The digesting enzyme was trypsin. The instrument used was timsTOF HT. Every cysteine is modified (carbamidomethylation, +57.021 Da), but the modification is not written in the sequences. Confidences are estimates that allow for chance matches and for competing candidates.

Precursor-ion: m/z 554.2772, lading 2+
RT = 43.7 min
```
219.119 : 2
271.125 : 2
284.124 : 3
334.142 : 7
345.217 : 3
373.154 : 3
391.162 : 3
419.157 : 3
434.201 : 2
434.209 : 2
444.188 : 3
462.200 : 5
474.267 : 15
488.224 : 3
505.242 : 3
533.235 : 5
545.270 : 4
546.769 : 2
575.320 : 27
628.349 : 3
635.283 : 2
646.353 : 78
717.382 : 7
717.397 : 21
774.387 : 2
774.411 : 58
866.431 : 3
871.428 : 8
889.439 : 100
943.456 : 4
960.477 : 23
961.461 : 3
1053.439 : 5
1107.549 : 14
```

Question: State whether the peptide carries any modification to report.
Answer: The answer is no.

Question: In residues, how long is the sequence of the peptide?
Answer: Peptide length = 11 residues.

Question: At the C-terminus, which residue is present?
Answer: R, arginine.

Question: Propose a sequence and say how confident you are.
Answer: FADGAATELGR, probability 99%

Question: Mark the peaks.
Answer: 334.142 b3; 373.154 b4-H2O; 391.162 b4; 434.201 a5; 444.188 b5-H2O; 462.200 b5; 474.267 y4; 505.242 a6; 533.235 b6; 545.270 precursor-H2O^2; 575.320 y5; 628.349 y6-H2O; 646.353 y6; 774.411 y8; 871.428 y9-H2O; 889.439 y9; 943.456 y10-NH3; 960.477 y10; 1107.549 precursor

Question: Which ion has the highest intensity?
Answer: It is y9 at m/z 889.439: the last 9 residues (DGAATELGR), charge 1+.

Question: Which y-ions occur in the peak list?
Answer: y4, y5, y6, y8, y9 and y10.

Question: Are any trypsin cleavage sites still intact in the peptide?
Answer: None were missed.